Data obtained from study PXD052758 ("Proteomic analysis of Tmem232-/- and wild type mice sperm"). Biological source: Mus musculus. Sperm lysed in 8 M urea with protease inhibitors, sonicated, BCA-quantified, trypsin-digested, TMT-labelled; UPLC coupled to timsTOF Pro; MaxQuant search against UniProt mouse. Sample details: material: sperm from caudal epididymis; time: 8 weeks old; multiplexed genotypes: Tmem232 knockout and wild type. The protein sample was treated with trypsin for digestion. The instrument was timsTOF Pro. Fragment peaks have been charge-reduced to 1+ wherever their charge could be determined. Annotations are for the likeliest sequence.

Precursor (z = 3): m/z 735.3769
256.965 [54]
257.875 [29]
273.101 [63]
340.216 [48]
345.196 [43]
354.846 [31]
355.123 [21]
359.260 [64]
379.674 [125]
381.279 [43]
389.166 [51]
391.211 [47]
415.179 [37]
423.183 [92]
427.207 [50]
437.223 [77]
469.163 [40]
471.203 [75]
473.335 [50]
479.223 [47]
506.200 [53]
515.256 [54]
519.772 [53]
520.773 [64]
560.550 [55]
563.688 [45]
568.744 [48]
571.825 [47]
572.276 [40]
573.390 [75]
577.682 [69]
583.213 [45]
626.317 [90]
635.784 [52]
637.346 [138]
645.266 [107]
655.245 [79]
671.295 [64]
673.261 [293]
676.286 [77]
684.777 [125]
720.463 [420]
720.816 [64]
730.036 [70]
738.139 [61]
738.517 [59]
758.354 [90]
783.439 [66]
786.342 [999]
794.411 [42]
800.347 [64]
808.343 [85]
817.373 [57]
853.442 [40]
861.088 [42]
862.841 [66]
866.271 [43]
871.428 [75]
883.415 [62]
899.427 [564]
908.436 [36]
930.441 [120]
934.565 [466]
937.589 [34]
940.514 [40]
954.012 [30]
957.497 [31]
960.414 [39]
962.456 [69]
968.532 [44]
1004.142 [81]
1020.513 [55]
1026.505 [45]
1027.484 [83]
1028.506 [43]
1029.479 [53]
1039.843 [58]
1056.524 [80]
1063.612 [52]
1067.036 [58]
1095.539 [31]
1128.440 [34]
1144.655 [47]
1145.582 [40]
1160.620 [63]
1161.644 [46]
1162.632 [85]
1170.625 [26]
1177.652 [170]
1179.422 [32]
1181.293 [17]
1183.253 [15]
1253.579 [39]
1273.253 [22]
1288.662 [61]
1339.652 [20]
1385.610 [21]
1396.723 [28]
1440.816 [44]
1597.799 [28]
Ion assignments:
359.260 y3 +VLK
573.390 y5 +TL
720.463 y6 +F
934.565 y8 +DV
1063.612 y9 +E
1177.652 y10 +N
673.261 b6
786.342 b7 +L
899.427 b8 +L
1027.484 b9 +Q
635.784 b11^2+ +NE
1385.610 b12 +D
1160.620 y10-NH3
1288.662 y11-NH3
655.245 b6-H2O
684.777 b12-NH3^2+
1020.513 b18-H2O^2+
645.266 a6
871.428 a8
Shortlist: {"DSGHFELLQNEDVFTLVLK": "confident"}
Calculated monoisotopic mass: 2203.1161 Da; Error: -3.3 ppm; Explained intensity: 47%; Cleavages seen: 10 of 18; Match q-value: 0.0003; Source protein: Myosin light chain kinase, smooth muscle (Mylk, Q6PDN3); Residues: 752-770